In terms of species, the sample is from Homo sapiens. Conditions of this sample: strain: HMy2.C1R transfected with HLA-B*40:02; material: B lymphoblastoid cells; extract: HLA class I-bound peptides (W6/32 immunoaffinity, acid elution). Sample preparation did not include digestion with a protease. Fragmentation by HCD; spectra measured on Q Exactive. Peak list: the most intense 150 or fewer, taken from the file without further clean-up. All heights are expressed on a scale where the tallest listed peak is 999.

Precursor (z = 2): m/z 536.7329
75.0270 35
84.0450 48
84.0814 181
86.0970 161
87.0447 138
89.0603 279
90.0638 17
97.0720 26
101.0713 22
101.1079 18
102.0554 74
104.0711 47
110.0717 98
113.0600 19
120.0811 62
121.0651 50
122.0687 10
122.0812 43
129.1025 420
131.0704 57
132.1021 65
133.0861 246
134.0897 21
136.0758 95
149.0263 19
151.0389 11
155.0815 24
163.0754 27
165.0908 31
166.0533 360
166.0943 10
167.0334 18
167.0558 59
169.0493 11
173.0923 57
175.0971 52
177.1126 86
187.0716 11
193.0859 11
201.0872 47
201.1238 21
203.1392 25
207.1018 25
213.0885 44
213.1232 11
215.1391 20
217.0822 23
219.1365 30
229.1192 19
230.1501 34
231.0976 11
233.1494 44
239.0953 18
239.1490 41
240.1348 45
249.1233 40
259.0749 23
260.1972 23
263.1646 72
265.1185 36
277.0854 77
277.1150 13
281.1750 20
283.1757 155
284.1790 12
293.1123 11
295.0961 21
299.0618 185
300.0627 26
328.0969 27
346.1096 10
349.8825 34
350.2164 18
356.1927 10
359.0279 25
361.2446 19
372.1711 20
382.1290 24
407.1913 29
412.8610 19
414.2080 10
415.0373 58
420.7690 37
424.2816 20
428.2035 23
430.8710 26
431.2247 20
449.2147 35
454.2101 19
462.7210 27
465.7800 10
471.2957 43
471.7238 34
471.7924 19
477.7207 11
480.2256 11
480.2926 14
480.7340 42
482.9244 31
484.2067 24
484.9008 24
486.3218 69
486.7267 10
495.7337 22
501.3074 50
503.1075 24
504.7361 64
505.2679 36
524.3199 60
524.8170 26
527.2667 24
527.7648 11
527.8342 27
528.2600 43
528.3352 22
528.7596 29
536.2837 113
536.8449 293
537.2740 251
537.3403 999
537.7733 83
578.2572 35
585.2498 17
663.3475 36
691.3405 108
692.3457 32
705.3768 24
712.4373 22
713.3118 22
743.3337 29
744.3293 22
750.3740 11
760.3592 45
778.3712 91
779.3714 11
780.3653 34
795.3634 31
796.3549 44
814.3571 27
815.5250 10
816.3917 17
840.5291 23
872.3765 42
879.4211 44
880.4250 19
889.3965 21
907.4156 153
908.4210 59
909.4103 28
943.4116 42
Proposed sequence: YERELSEM[+15.9949]
Confidence: confident, 99%
PTMs: oxidation on M8
Molecular formula: C44H69N11O18S
Precursor error: -2.8 ppm
Share of listed intensity explained: 21%
Cleavages seen: 6 of 7
Species: Homo sapiens
Measured neutral mass: 1071.451 Da
Residues whose order the peaks leave open: Y1-E2
Interpreted peaks: imm E-H2O 84.05, imm L/I 86.10, imm E 102.06, imm Y 136.08, y1 166.05, y1 iso1 167.06, y2-CH4SO 231.10, a2 265.12, y2-H2O 277.09, b2 293.11, y2 295.10, y3 382.13, b3 449.21, b7++ 454.21, prec-CH4SO++ 504.74, b4 578.26, a5 663.35, b5 691.34, b5 iso1 692.35, a6 750.37, b6-H2O 760.36, b6 778.37, b6 iso1 779.37, a7 879.42, a7 iso1 880.43, b7 907.42, b7 iso1 908.42